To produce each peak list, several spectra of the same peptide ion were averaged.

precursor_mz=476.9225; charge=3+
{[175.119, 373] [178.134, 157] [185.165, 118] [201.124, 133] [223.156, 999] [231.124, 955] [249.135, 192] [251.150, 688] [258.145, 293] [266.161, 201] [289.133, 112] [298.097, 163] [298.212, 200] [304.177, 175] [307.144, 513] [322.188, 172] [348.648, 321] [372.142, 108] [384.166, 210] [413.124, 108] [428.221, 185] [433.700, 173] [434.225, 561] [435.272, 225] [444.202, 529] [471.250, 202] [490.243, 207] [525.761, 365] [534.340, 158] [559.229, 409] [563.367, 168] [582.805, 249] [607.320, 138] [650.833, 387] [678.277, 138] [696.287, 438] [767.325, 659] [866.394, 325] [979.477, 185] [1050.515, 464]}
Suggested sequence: KHIALVAHDHC[Carbamidomethyl]K
Certainty: confident, 99%
Molecular formula: C62H101N21O16S
Bonds covered: 10 of 11
Species: Escherichia coli
Stretches of unproven order: C11-K12
Matched peaks: [(223.16, "int. HI-CO"), (249.14, "b2-NH3"), (251.15, "int. HI"), (266.16, "b2"), (289.13, "y2-H2O"), (298.10, "int. HC[Carbamidomethyl]"), (298.21, "int. IAL"), (307.14, "y2"), (322.19, "int. HIA"), (348.65, "y5²⁺"), (384.17, "y6²⁺"), (413.12, "int. DHC[Carbamidomethyl]"), (433.70, "y7²⁺"), (434.23, "y11³⁺"), (435.27, "int. HIAL"), (444.20, "y3"), (471.25, "precursor-NH3³⁺"), (490.24, "y8²⁺"), (525.76, "y9²⁺"), (559.23, "y4"), (563.37, "b5"), (650.83, "y11²⁺"), (678.28, "y5-H2O"), (696.29, "y5"), (767.33, "y6"), (866.39, "y7"), (979.48, "y8"), (1050.52, "y9")]

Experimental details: Taxonomy: Escherichia coli. Dissociation method: HCD.